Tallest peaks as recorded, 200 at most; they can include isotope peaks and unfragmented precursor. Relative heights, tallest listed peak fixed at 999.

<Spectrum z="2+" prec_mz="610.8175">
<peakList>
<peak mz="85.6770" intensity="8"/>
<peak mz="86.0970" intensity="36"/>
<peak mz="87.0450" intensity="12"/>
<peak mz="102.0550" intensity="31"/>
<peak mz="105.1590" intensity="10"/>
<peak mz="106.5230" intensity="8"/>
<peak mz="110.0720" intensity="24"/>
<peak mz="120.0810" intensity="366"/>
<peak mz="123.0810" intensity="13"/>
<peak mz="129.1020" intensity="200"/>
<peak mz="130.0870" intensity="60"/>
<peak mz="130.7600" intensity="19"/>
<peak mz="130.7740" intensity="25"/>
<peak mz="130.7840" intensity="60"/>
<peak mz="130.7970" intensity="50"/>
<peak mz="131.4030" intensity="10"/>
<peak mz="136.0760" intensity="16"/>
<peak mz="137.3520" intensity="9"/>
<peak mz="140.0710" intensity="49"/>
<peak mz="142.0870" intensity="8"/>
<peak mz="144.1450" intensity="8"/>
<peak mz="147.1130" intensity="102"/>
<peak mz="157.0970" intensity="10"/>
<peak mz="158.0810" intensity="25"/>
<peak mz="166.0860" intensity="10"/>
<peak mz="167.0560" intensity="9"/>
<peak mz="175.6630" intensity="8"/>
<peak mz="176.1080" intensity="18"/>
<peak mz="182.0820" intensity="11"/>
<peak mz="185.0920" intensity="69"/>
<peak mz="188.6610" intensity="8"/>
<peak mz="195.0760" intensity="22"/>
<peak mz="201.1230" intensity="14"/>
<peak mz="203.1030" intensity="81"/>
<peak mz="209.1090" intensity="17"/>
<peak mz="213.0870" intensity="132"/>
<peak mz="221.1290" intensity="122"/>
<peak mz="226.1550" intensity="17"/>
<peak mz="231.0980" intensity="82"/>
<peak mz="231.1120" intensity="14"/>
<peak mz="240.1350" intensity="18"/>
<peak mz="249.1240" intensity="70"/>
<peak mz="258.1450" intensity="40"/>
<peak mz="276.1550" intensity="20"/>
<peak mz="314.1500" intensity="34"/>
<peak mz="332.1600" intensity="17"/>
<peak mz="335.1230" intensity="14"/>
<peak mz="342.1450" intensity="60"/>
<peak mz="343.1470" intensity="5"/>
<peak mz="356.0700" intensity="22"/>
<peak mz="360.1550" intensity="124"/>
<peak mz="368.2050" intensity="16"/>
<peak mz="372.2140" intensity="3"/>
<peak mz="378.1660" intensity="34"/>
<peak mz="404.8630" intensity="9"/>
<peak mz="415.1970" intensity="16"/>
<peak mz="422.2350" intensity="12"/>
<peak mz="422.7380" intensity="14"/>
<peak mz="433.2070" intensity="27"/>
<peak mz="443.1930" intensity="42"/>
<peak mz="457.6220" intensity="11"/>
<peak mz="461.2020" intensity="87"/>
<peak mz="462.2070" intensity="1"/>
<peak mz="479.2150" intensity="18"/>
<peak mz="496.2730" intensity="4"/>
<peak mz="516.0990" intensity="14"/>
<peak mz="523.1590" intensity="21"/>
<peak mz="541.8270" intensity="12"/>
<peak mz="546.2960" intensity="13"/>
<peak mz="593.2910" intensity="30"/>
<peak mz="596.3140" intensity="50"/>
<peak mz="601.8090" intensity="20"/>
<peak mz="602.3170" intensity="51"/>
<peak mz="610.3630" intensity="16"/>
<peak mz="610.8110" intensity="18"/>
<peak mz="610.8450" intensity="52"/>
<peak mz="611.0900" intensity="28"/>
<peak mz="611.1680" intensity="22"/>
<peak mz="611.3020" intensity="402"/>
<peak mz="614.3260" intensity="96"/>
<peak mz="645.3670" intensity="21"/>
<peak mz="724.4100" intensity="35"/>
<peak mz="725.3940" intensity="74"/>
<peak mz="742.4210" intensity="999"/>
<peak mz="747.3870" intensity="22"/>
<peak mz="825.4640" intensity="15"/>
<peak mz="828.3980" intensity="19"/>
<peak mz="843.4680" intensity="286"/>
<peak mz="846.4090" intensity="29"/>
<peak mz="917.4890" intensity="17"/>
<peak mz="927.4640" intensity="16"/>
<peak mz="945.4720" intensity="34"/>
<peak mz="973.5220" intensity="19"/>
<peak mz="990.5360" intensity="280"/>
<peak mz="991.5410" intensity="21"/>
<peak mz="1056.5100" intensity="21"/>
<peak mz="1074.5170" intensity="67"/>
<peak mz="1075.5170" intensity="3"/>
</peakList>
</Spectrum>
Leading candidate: ETFTPNRVEK
Confidence: 99%
Molecular formula: C53H85N15O18; Monoisotopic mass: 1219.6197 Da; Matched intensity: 68%; Bonds covered: 8 of 9; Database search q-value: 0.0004; Source protein: Mis18-binding protein 1 (MIS18BP1, Q6P0N0); Residues the ladder does not order: N6-R7
Assignments: 147.11 y(1) +K | 276.16 y(2) +E | 645.37 y(5) +NRV | 742.42 y(6) +P | 843.47 y(7) +T | 422.24 y(7)++ | 990.54 y(8) +F | 546.30 y(9)++ +T | 231.10 b(2) +ET | 378.17 b(3) +F | 479.22 b(4) +T | 846.41 b(7) +PNR | 945.47 b(8) +V | 1074.52 b(9) +E | 129.10 y(1)-H2O | 130.09 y(1)-NH3 | 258.15 y(2)-H2O | 724.41 y(6)-H2O | 725.39 y(6)-NH3 | 825.46 y(7)-H2O | 213.09 b(2)-H2O | 360.16 b(3)-H2O | 461.20 b(4)-H2O | 828.40 b(7)-H2O | 415.20 b(7)-NH3++ | 927.46 b(8)-H2O | 1056.51 b(9)-H2O | 102.06 a(1) | 203.10 a(2) | 917.49 a(8) | 601.81 prec-H2O++ | 221.13 internal TF-CO | 231.11 internal TF-H2O | 249.12 internal TF | 368.21 internal PNR | 596.31 internal PNRVE | 120.08 imm(F) | 462.21 b(4)-H2O isotope | 991.54 y(8) isotope | 1075.52 b(9) isotope

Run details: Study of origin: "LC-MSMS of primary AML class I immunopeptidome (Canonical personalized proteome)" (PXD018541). The sample was prepared from Homo sapiens. The experiment did not involve protease digestion of the sample. The peptides were measured on Q Exactive HF.